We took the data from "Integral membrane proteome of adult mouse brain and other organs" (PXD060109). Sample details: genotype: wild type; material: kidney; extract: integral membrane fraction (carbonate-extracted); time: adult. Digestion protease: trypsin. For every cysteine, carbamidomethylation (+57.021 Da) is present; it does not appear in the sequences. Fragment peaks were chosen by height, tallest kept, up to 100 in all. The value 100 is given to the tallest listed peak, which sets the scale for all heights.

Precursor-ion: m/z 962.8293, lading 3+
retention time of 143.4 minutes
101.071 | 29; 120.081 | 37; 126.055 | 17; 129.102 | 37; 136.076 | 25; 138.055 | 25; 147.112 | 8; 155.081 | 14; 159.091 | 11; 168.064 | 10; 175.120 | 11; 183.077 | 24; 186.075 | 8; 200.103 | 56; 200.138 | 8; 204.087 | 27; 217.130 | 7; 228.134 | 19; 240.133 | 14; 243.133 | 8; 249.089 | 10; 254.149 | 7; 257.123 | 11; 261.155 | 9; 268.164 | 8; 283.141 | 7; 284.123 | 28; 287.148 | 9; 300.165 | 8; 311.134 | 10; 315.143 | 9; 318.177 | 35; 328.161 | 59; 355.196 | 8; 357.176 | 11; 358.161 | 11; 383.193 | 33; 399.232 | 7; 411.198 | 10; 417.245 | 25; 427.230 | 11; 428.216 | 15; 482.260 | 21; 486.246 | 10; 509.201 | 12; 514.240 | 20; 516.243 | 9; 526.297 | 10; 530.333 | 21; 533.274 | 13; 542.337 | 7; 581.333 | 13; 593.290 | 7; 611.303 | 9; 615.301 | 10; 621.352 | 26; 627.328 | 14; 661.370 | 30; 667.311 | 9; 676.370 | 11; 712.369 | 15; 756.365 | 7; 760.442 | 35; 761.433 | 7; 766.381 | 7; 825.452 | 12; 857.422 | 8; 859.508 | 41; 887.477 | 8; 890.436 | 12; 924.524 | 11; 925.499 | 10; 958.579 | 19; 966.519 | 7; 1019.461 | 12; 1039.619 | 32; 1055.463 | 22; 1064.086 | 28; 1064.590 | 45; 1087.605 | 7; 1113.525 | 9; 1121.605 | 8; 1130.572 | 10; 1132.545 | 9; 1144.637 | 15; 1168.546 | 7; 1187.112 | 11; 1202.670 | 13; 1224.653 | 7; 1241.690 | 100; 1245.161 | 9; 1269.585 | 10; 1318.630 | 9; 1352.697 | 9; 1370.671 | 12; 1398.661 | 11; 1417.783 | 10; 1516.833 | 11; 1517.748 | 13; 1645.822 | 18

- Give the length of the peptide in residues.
  25 amino acid residues.

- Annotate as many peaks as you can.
  101.071,imm. Q
120.081,imm. F
129.102,y(1)-H2O
147.112,y(1)
155.081,int(PG)
159.091,imm. W
183.077,b(2)-NH3
200.103,b(2)
243.133,int(LE)
257.123,int(QQ)
261.155,y(2)
283.141,int(QPG)
284.123,int(PGE)
287.148,int(QW-CO)
300.165,a(3)
311.134,b(3)-NH3
315.143,int(QW)
318.177,y(3)
328.161,b(3)
358.161,int(LED)
383.193,int(PGEV)
399.232,y(4)-H2O
417.245,y(4)
482.260,int(PGEVV)
486.246,a(4)
514.240,b(4)
530.333,y(5)
533.274,int(KEFQ)
581.333,int(PGEVVV)
621.352,y(12)++
627.328,b(5)
661.370,y(6)
676.370,y(13)-H2O++
756.365,b(6)
760.442,y(7)
859.508,y(8)
887.477,y(16)++
958.579,y(9)
1087.605,y(10)
1113.525,b(9)
1130.572,y(20)++
1144.637,y(11)
1187.112,y(21)++
1224.653,y(12)-NH3
1241.690,y(12)
1370.671,b(11)
1516.833,y(14)
1517.748,b(12)

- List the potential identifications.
  #1 AQQWLEDLEKEFQPGEVVVMLVGNK (prob. 0.99)

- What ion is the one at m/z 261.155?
  The m/z 261.155 peak is y(2), meaning the last 2 residues (NK), charge 1+.

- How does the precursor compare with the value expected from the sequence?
  +0.9 ppm, based on a calculated m/z of 962.8284.

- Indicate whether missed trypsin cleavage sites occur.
  Yes; the enzyme missed 1, after K10.

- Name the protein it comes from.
  Ras-related protein Rab-17 (Rab17, P35292), residues 109 to 133.